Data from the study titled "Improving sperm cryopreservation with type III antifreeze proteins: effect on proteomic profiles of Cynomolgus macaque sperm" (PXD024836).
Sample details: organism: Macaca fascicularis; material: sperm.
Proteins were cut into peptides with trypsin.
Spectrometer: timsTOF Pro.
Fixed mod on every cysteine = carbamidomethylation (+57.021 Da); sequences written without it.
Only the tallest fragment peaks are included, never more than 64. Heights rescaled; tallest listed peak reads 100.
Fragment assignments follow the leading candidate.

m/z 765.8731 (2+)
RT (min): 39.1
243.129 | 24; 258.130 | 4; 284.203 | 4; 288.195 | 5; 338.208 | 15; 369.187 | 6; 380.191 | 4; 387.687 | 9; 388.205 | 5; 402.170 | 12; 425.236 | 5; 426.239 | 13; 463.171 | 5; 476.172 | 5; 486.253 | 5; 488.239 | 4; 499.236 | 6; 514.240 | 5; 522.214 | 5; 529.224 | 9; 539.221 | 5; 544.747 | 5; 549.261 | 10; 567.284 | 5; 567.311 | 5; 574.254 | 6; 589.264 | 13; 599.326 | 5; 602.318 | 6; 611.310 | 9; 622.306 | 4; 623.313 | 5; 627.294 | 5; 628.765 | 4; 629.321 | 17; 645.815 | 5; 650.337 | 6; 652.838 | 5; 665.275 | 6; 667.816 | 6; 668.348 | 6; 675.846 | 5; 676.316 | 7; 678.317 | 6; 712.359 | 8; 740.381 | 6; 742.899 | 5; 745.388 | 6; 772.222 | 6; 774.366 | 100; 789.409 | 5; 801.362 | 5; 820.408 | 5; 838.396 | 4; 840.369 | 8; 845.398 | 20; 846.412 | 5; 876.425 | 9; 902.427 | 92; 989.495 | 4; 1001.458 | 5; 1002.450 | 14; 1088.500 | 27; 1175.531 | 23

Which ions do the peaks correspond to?
549.261	y5
774.366	y8 +PGA
387.687	y8^2
845.398	y9 +A
902.427	y10 +G
1088.500	y11 +W
544.747	y11^2
1175.531	y12 +S
243.129	b2 +EL
629.321	b5 +ISW
338.208	b3-18
425.236	b4-18
611.310	b5-18
402.170	internal SWGA

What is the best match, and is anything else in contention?
* ELISWGAPGAADSTR (prob. 99%)

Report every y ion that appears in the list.
y5, y8, y9, y10, y11 and y12.

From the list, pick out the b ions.
b2 and b5.

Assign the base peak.
The ion y8 gives the peak at m/z 774.366; it corresponds to the last 8 residues (PGAADSTR), charge 1+.

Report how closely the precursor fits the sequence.
By calculation the m/z is 765.8810, which means an error of -10.3 ppm.